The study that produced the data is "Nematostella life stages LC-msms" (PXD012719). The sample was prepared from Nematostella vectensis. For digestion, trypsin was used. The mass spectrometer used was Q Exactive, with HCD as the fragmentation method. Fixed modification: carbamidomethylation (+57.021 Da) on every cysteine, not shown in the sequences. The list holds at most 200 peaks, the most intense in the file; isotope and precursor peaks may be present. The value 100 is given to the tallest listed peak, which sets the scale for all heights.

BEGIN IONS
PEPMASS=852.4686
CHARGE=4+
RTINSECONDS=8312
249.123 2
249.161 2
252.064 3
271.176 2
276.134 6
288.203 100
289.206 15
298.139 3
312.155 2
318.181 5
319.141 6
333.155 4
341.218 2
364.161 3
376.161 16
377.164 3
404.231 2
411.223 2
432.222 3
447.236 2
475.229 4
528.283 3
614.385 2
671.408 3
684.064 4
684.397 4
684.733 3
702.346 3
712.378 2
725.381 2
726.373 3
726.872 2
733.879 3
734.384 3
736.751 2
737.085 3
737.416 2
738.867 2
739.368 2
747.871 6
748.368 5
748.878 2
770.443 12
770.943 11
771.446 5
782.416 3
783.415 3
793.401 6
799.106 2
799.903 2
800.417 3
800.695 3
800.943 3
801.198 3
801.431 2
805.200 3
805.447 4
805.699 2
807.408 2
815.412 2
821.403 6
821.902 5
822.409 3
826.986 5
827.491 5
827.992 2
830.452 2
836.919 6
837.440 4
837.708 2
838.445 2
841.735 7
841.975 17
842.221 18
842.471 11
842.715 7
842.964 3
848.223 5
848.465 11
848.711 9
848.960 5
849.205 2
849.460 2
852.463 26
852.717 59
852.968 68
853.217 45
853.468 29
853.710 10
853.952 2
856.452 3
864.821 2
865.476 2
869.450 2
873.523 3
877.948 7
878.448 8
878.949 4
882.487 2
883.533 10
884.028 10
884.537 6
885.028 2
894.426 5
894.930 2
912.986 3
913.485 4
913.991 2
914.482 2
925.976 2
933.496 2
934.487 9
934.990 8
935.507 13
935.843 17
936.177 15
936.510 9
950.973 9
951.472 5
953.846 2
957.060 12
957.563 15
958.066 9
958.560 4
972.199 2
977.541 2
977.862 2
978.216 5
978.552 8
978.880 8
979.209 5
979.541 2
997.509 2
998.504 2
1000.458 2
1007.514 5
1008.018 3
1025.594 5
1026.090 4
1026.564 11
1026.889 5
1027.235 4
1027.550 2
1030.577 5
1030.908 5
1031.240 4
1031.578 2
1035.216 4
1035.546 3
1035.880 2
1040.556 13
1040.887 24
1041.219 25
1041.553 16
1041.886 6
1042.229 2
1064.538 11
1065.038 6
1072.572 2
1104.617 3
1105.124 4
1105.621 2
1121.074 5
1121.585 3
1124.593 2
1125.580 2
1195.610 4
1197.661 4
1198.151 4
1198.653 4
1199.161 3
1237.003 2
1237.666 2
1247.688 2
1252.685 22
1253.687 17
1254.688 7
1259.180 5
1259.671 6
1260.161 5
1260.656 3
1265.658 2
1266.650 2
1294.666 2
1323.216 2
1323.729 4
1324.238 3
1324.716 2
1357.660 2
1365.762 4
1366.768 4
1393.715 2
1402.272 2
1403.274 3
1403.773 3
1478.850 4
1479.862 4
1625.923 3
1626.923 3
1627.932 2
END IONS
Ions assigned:
| m/z | ion |
|---|---|
| 271.176 | y2-17 |
| 288.203 | y2 |
| 289.206 | y2 13C |
| 312.155 | internal PDV |
| 319.141 | b2 |
| 376.161 | b3 |
| 377.164 | b3 13C |
| 411.223 | internal PDVV |
| 447.236 | a4 |
| 475.229 | b4 |
| 684.064 | y16^3 |
| 684.397 | y16^3 13C |
| 684.733 | y16^3 13C2 |
| 736.751 | y18^3 |
| 737.085 | y18^3 13C |
| 737.416 | y18^3 13C2 |
| 738.867 | b14-18^2 |
| 739.368 | b14-18^2 13C |
| 747.871 | b14^2 |
| 748.368 | b14^2 13C |
| 770.443 | y12^2 |
| 770.943 | y12^2 13C |
| 771.446 | y12^2 13C2 |
| 815.412 | b7 |
| 821.403 | b15^2 |
| 821.902 | b15^2 13C |
| 822.409 | b15^2 13C2 |
| 826.986 | y13^2 |
| 827.491 | y13^2 13C |
| 827.992 | y13^2 13C2 |
| 852.463 | precursor^4 |
| 852.717 | precursor^4 13C |
| 852.968 | precursor^4 13C2 |
| 853.217 | precursor^4 13C3 |
| 864.821 | y22^3 |
| 873.523 | y7 |
| 877.948 | b16^2 |
| 878.448 | b16^2 13C |
| 878.949 | b16^2 13C2 |
| 883.533 | y14^2 |
| 884.028 | y14^2 13C |
| 884.537 | y14^2 13C2 |
| 925.976 | b17-17^2 |
| 934.487 | b17^2 |
| 934.990 | b17^2 13C |
| 935.507 | y24^3 |
| 935.843 | y24^3 13C |
| 936.177 | y24^3 13C2 |
| 936.510 | y24^3 13C3 |
| 957.060 | y15^2 |
| 957.563 | y15^2 13C |
| 958.066 | y15^2 13C2 |
| 958.560 | y15^2 13C3 |
| 978.216 | y25^3 |
| 978.552 | y25^3 13C |
| 978.880 | y25^3 13C2 |
| 979.209 | y25^3 13C3 |
| 1025.594 | y16^2 |
| 1026.090 | y16^2 13C |
| 1040.556 | b27^3 |
| 1040.887 | b27^3 13C |
| 1041.219 | b27^3 13C2 |
| 1041.553 | b27^3 13C3 |
| 1104.617 | y18^2 |
| 1105.124 | y18^2 13C |
| 1105.621 | y18^2 13C2 |
| 1125.580 | b20^2 |
| 1197.661 | y20^2 |
| 1357.660 | b13 |
What it could be:
- (carb)-FQGVKPDVVGEGTHFLIPWVQRPIIFDIR | 65%
Observed mass: 3405.845 Da